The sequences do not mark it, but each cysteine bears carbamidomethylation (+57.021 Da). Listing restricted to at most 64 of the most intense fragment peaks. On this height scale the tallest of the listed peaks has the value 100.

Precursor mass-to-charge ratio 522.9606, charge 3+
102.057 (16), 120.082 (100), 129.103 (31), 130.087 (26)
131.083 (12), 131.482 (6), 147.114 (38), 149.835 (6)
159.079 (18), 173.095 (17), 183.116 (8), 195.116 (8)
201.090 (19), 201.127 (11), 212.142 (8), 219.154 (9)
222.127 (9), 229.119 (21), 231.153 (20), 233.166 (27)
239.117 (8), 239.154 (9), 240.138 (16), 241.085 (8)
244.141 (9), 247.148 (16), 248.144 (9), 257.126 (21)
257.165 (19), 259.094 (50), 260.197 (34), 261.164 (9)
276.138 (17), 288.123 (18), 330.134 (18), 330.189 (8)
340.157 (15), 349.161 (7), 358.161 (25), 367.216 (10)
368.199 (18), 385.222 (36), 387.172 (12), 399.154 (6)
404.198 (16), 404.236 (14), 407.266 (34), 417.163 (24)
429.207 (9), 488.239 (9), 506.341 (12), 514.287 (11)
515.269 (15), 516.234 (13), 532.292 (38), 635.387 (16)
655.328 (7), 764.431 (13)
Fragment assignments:
147.114,y1+
260.197,y2+
407.266,y3+
506.341,y4+
635.387,y5+
764.431,y6+
257.165,b2+
385.222,b3+
532.292,b4+
129.103,y1-H2O+
130.087,y1-NH3+
239.154,b2-H2O+
240.138,b2-NH3+
367.216,b3-H2O+
368.199,b3-NH3+
514.287,b4-H2O+
515.269,b4-NH3+
131.083,internal SA-CO
159.079,internal SA
173.095,internal AE-CO
201.090,internal AE
229.119,internal EV
233.166,internal FL-CO
241.085,internal EE-H2O
247.148,internal VF
248.144,internal QF-CO
257.126,internal QQ
259.094,internal EE
261.164,internal FL
276.138,internal QF
288.123,internal SAE
330.134,internal AEE
358.161,internal EEV
404.198,internal QQF
417.163,internal SAEE
102.057,immonium E
120.082,immonium F
Match: KQQFLSAEEVFIK
Confidence: confident
Mods: none; Formula: C73H115N17O21; Precursor error: +9.3 ppm; Share of listed intensity explained: 80%; Specificity: one end was not made by the enzyme

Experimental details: The study covers Rattus norvegicus and Clonorchis sinensis. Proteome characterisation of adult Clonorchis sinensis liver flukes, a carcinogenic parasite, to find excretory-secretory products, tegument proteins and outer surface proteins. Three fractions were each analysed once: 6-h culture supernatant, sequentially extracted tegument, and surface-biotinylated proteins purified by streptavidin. Recorded for this sample: time: adult stage. The sample was digested using trypsin. Recorded on LTQ Orbitrap Elite.